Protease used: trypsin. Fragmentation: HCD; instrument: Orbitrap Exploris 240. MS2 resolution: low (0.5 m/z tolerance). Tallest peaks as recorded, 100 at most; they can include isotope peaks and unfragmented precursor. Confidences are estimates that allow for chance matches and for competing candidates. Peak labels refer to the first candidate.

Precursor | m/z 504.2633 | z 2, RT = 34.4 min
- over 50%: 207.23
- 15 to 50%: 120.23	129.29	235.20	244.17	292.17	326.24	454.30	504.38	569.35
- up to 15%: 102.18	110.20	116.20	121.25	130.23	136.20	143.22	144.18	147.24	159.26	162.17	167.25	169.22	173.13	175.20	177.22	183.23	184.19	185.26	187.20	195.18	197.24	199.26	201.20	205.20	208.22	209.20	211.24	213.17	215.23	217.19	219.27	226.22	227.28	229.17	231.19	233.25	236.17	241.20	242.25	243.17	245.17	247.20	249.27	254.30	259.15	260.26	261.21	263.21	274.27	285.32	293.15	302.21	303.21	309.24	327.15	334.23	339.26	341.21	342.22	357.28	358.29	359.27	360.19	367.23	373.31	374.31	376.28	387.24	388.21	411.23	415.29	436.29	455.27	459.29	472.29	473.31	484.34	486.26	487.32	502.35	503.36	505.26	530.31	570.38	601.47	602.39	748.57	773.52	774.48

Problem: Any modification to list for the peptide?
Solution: None.

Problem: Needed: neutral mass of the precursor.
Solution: The value is 1006.512 Da, the product of (m/z − 1.00728) and 2.

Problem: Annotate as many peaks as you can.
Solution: y1 at 116.20, y2 at 244.17, y3 at 359.27, y4 at 472.29, y5 at 569.35, y7 at 773.52, b2 at 235.20, b3 at 292.17, y2-H2O at 226.22, y3-H2O at 341.21, y3-NH3 at 342.22, b2-H2O at 217.19, a2 at 207.23, imm(F) at 120.23, y5 isotope at 570.38, y7 isotope at 774.48

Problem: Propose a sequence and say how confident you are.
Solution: SFGFPLDKP (99%)

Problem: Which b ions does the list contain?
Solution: b2 and b3.

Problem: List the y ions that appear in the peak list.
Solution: y1, y2, y3, y4, y5 and y7.

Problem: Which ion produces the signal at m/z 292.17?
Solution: m/z 292.17 is b3: the first 3 residues (SFG), charge 1+.

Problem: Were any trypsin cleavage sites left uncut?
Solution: No, none.